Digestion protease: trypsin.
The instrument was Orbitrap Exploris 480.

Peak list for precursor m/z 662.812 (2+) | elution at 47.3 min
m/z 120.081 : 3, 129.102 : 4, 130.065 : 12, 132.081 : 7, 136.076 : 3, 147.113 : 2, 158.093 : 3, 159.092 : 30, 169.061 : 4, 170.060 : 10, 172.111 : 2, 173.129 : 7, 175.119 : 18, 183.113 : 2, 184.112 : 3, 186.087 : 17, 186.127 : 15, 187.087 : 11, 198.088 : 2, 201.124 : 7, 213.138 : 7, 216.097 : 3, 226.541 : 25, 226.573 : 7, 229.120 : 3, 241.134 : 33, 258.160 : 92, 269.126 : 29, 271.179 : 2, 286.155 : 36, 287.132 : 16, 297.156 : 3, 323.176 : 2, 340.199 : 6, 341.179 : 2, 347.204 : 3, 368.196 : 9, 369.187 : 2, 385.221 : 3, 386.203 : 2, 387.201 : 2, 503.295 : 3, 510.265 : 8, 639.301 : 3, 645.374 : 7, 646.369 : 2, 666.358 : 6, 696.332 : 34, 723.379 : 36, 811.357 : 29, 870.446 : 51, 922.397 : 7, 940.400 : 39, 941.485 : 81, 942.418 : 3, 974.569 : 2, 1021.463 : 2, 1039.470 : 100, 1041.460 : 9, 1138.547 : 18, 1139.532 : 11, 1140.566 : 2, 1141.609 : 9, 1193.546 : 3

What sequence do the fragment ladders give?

The 2+ precursor ion, m/z 662.812, has neutral mass 1323.609 Da.

The y ions, taken from the C-terminus, build up from water plus a proton (19.018):
y1 175.119: +156.101 = R
y3 347.204: +172.085 = a mass that would fit A + T
y4 510.265: +163.061 = Y
y ion 696.332: +186.067 = a mass that would fit W, or A + D, or E + G
y ion 811.357: +115.025 = D
y ion 940.400: +129.043 = E
y ion 1039.470: +99.070 = V
y ion 1138.547: +99.077 = V
Gap from the last y ion to MH+: 186.07 = W

b series from the N-terminal end, starting value H+ (1.007):
b2 286.155: +285.148 = a mass that would fit E + R, or V + W
b3 385.221: +99.066 = V

Together the steps give WVVED<186.067>Y<172.085>R, with each open stretch written as its mass.

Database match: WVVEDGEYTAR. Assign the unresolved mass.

GE accounts for the 186.067 gap (calc. 186.064).
TA accounts for the 172.085 gap (calc. 172.085).
Whole peptide: calculated 1323.610 Da, measured 1323.609.

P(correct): 99%
Fragment assignments:
  136.076 Y immonium
  158.093 y1-17
  159.092 W immonium
  175.119 y1
  201.124 int VE-28
  229.120 int VE
  258.160 a2
  286.155 b2
  347.204 y3
  385.221 b3
  510.265 y4
  696.332 y6
  811.357 y7
  922.397 y8-18
  940.400 y8
  1021.463 y9-18
  1039.470 y9
  1138.547 y10